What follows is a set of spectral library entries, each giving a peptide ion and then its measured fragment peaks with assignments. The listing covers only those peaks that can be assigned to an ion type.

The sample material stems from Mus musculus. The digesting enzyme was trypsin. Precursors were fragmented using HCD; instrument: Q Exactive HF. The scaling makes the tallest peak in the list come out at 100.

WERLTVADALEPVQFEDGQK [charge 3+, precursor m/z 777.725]
```text
101.071[6] = Q immonium
102.055[12] = E immonium
120.081[11] = F immonium
129.102[9] = y1-H2O
130.086[5] = y1-NH3
143.118[3] = internal VA-CO
147.113[10] = y1
157.133[4] = internal AL-CO
159.091[11] = W immonium
169.133[30] = internal PV-CO
171.113[3] = internal VA
173.129[3] = internal TV-CO
185.128[6] = internal AL
186.088[2] = internal GQ
187.072[4] = internal AD
187.144[4] = internal LT-CO
197.128[19] = internal PV
201.123[4] = internal TV
215.139[5] = internal LT
227.103[3] = internal EP
228.134[5] = internal VQ
243.133[7] = internal LE
258.108[4] = internal ADA
286.141[2] = internal VAD
316.128[2] = b2
325.187[18] = internal PVQ
332.192[14] = y3
417.193[3] = y7-H2O(2+)
447.218[11] = y4
477.244[4] = b8-H2O(2+)
477.737[9] = b8-NH3(2+)
486.250[31] = b8(2+)
512.766[5] = b9-H2O(2+)
515.747[3] = y9-NH3(2+)
521.769[20] = b9(2+)
524.259[40] = y9(2+)
558.254[2] = y5-H2O
576.262[13] = y5
601.297[5] = internal PVQFE
668.350[3] = b5-H2O
686.358[5] = b5
716.320[11] = internal PVQFED
723.329[29] = y6
785.427[10] = b6
833.383[6] = y7-H2O
834.365[18] = y7-NH3
851.387[24] = y7
856.464[9] = b7
950.457[13] = y8
953.484[2] = b8-H2O
971.494[43] = b8
1029.501[4] = y9-H2O
1030.483[7] = y9-NH3
1042.531[57] = b9
1047.510[100] = y9
1127.616[8] = a10
1155.611[18] = b10
1158.543[6] = y10-H2O
1176.549[13] = y10
1256.669[10] = a11
1284.656[42] = b11
1289.627[3] = y11
```
Assignment confidence: very high

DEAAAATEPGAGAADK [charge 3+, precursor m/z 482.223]
```text
102.055[85] = E immonium
129.103[39] = y1-H2O
130.086[21] = y1-NH3
147.113[47] = y1
214.119[22] = internal AAA
217.083[44] = a2
226.119[33] = internal PGA
244.131[10] = y2-H2O
245.076[57] = b2
262.141[10] = y2
316.114[41] = b3
343.676[100] = y8(2+)
354.180[15] = internal PGAGA
387.151[29] = b4
461.233[23] = y5
532.275[32] = y6
589.296[47] = y7
686.347[97] = y8
```
Assignment confidence: very high

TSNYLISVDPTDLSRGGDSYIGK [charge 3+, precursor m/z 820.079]
```text
129.103[22] = y1-H2O
130.086[12] = y1-NH3
136.076[24] = Y immonium
147.113[23] = y1
159.113[7] = y3(2+)
161.092[7] = a2
186.124[7] = y2-H2O
187.108[6] = y2-NH3
189.087[9] = b2
204.134[43] = y2
285.119[11] = b3-H2O
303.130[28] = b3
317.217[13] = y3
365.146[11] = internal SNY
391.196[13] = internal NYL
438.198[21] = a4
466.193[30] = b4
551.279[7] = a5
561.267[11] = b5-H2O
562.254[12] = b5-NH3
567.313[17] = y5
579.274[14] = b5
724.357[7] = y14-H2O(2+)
733.367[100] = y14(2+)
790.881[25] = y15(2+)
840.415[21] = y16(2+)
883.930[73] = y17(2+)
940.476[75] = y18(2+)
997.010[29] = y19(2+)
1078.544[7] = y20(2+)
1465.726[15] = y14
```
Assignment confidence: high

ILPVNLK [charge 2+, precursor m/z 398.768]
```text
129.102[27] = y1-H2O
130.086[18] = y1-NH3
147.113[34] = y1
199.180[83] = a2
227.175[20] = b2
260.196[9] = y2
285.684[46] = y5(2+)
311.171[41] = internal PVN
357.215[9] = y3-NH3
374.240[24] = y3
424.254[15] = internal LPVN
473.309[14] = y4
570.360[100] = y5
683.446[6] = y6
```
Assignment confidence: high